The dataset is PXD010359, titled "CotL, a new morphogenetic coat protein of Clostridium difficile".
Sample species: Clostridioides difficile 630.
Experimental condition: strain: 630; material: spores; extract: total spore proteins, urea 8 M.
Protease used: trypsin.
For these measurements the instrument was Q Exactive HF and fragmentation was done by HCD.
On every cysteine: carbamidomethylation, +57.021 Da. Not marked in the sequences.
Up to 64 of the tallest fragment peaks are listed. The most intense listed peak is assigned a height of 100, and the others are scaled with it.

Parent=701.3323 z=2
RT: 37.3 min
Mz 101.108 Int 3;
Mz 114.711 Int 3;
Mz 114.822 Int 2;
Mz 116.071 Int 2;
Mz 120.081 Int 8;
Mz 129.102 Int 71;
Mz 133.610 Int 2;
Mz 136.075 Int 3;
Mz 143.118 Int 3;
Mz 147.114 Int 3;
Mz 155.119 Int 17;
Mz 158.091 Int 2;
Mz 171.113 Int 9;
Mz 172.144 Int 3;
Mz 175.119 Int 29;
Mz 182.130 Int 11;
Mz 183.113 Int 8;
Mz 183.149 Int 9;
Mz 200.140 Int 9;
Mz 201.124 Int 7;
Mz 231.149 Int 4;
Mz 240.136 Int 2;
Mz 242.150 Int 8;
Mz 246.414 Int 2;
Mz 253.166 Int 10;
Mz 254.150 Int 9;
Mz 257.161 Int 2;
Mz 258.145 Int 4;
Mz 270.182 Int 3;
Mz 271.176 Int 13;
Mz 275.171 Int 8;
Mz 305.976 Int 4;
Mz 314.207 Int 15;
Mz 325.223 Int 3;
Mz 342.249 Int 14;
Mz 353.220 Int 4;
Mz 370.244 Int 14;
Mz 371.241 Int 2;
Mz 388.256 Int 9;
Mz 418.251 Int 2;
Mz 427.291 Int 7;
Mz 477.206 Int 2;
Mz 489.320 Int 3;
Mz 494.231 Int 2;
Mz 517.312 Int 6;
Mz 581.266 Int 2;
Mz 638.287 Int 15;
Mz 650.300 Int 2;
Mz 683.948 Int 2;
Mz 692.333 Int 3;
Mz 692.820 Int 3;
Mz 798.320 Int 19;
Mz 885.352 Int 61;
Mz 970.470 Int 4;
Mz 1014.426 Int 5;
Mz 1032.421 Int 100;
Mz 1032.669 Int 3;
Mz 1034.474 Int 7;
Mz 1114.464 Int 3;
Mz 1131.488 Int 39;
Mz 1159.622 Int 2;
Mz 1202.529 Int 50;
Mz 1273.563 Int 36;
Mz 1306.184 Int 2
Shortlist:
1. KAAVFSCGSFGDR, confident
Formula: C60H92N18O19S
Monoisotopic mass: 1400.6507 Da
Mass error: -0.5 ppm
Bond coverage: 10 of 12
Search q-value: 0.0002
Protein match: Serine-pyruvate aminotransferase (CD630_09940, Q18AJ4)
Neutral mass: 1400.650 Da
Fragment annotation:
  1032.421 y9
  885.352 y8
  1202.529 y11
  1131.488 y10
  1273.563 y12
  175.119 y1
  798.320 y7
  638.287 y6
  370.244 b4
  342.249 a4
  271.176 b3
  182.130 b2-H2O
  253.166 b3-H2O
  171.113 internal-AV
  200.140 b2
  254.150 b3-NH3
  120.081 imm. F
  183.113 b2-NH3
  242.150 internal-AAV
  517.312 b5
  353.220 b4-NH3
  172.144 a2
  143.118 internal-AV-CO
  1114.464 y10-NH3
  489.320 a5
  101.108 a1
  692.820 prec-NH3²⁺
  692.333 prec-H2O²⁺
  581.266 y5
  477.206 y4-NH3
  494.231 y4
  158.091 y1-NH3